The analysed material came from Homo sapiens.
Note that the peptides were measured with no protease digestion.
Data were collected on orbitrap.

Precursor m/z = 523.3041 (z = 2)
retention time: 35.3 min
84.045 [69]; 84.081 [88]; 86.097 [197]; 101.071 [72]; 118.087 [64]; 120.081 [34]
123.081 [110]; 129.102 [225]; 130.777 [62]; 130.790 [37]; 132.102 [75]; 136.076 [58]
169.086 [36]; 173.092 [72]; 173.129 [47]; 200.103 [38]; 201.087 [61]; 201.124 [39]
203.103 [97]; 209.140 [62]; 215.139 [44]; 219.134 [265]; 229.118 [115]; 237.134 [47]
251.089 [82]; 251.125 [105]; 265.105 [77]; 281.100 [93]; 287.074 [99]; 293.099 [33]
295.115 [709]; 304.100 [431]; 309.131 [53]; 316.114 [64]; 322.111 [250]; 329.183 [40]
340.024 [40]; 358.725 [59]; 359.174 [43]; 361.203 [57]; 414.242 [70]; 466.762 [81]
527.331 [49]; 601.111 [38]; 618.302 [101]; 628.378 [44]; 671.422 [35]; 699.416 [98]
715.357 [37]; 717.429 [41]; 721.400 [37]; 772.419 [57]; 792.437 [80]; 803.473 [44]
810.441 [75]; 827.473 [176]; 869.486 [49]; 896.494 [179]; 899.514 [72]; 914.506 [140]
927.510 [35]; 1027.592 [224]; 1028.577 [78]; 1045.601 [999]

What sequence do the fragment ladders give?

Neutral precursor mass: 1044.594 Da, from m/z 523.3041 at charge 2+.

b ladder, starting at 1.007 for a proton, read from the N-terminus:
b(n) 414.242: +413.235 = a gap that this step does not resolve
b(n) 527.331: +113.089 = L/I
b(n) 628.378: +101.047 = T
b(n) 699.416: +71.038 = A
b(n) 827.473: +128.057 = Q
b(n) 914.506: +87.033 = S
Last b ion to MH+ minus water: 113.08 = L/I

So far the sequence reads [413.235 Da]LTAQSL, with masses in place of the unread parts. L is written for L/I.

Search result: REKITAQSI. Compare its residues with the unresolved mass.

REK weighs 413.239, for the gap of 413.235.
Calculated mass 1044.593 Da; observed 1044.594 Da.

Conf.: 99%
Assigned peaks: 132.102 y(1) +I | 219.134 y(2) +S | 414.242 b(3) +REK | 527.331 b(4) +I | 628.378 b(5) +T | 699.416 b(6) +A | 827.473 b(7) +Q | 914.506 b(8) +S | 201.124 y(2)-H2O | 329.183 y(3)-H2O | 810.441 b(7)-NH3 | 896.494 b(8)-H2O | 671.422 a(6) | 1045.601 precursor | 84.045 imm E-H2O | 84.081 imm K-NH3 | 86.097 imm L/I | 101.071 imm Q